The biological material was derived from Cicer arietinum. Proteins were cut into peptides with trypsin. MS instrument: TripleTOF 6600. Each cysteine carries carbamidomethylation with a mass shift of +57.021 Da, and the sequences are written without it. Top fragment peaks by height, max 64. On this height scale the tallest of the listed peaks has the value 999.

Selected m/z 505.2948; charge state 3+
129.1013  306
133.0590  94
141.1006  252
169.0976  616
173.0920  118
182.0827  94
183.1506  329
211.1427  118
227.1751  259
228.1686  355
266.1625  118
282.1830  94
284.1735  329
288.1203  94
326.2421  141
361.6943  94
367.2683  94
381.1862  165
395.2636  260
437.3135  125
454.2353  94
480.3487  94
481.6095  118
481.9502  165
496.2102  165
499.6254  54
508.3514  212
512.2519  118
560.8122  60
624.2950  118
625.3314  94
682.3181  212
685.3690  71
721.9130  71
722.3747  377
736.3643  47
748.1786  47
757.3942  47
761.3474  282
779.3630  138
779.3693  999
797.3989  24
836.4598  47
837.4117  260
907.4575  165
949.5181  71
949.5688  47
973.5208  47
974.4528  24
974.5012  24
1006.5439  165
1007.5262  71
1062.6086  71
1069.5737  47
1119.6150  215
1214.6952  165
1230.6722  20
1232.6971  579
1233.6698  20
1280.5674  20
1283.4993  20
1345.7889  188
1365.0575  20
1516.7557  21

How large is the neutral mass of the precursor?
M = (m/z − 1.00728) × 3 = 1512.863 Da.

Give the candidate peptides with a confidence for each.
APILIVKPPEGDHK, probability 0.99

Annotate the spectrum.
y1-H2O: 129.1013
a2: 141.1006
b2: 169.0976
PI-CO internal: 183.1506
PI internal: 211.1427
IL internal: 227.1751
y2-H2O: 266.1625
b3: 282.1830
y2: 284.1735
LIV internal: 326.2421
a4: 367.2683
y3-H2O: 381.1862
b4: 395.2636
PILI internal: 437.3135
y8^2: 454.2353
parent-NH3^3: 499.6254
b5: 508.3514
y6: 682.3181
y13^2: 721.9130
y7-H2O: 761.3474
y7: 779.3693
y8: 907.4575
y9: 1006.5439
y10: 1119.6150
y11-H2O: 1214.6952
y11: 1232.6971
y12: 1345.7889

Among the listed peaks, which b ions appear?
b2, b3, b4 and b5.

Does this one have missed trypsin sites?
Zero missed sites.

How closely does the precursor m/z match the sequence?
The m/z calculates to 505.2961, so the error is -2.5 ppm.

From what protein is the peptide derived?
Universal stress protein A-like protein isoform X1 (LOC101491895, A0A1S3EBM6), residues 173 to 186.